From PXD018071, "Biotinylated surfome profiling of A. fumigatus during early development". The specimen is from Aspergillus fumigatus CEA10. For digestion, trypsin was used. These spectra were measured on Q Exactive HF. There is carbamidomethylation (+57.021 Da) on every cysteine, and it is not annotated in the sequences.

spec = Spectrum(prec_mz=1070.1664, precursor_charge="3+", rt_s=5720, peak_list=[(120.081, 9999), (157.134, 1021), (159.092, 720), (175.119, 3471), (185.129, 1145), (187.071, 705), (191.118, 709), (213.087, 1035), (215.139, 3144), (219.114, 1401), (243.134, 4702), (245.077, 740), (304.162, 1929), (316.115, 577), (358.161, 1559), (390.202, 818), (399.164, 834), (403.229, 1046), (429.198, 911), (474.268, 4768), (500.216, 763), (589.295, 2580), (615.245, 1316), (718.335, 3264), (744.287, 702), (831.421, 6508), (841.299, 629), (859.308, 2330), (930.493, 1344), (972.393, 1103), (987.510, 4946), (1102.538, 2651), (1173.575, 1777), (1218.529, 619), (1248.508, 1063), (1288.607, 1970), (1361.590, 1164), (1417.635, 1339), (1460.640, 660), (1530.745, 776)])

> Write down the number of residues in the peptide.
The peptide has 28 residues.

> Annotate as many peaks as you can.
  120.081 immonium F
  157.134 internal AL-CO
  159.092 immonium W
  175.119 y1
  185.129 internal AL
  187.071 internal DA
  191.118 internal FA-CO
  213.087 internal PD
  215.139 a2
  219.114 internal FA
  243.134 b2
  245.077 internal DE
  304.162 y2
  316.115 internal EDA
  358.161 internal EDL
  390.202 b3
  399.164 internal PDW
  403.229 y3
  429.198 internal ALED
  474.268 y4
  500.216 internal PDWT
  589.295 y5
  615.245 internal PDWTD
  718.335 y6
  744.287 internal PDWTDE
  831.421 y7
  930.493 y8
  987.510 y9
  1102.538 y10
  1173.575 y11
  1248.508 b10
  1288.607 y12
  1361.590 b11
  1417.635 y13

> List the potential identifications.
ELFPDWTDEDLVFALEDADGVLEDAVER 99%

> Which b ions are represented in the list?
b2, b3, b10 and b11.